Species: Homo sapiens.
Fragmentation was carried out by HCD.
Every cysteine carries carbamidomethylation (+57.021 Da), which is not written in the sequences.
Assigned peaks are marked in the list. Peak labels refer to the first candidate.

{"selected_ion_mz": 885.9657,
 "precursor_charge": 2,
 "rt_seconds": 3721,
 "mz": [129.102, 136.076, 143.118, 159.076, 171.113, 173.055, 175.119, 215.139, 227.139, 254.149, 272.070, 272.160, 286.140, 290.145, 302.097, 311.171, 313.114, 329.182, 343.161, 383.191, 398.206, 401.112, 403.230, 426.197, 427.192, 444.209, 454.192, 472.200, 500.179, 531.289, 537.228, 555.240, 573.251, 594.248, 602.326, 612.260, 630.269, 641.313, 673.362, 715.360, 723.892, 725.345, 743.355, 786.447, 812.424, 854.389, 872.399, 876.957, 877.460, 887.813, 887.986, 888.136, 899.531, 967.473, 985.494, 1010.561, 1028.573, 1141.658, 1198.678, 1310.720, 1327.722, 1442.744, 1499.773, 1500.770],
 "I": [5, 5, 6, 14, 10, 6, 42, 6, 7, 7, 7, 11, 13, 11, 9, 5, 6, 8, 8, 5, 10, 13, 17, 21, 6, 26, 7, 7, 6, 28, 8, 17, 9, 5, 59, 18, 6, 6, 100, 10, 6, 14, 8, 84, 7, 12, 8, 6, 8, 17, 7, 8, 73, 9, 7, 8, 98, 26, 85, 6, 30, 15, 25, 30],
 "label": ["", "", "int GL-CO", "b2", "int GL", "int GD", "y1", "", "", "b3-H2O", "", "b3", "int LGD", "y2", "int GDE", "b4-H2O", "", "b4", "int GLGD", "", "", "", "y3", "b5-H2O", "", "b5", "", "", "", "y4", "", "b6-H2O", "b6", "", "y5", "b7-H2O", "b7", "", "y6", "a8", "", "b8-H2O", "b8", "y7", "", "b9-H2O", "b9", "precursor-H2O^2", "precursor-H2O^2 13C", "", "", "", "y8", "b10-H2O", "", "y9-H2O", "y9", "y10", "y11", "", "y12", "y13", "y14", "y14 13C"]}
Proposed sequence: TGLGDEGLELLAAQLDR (confident, 99%)
Mods: none
Elemental formula: C75H127N21O28
Monoisotopic mass: 1769.9159 Da
Precursor mass error: +0.5 ppm
Matched intensity: 86%
Bond coverage: 15 of 16
Residues the ladder does not order: T1-G2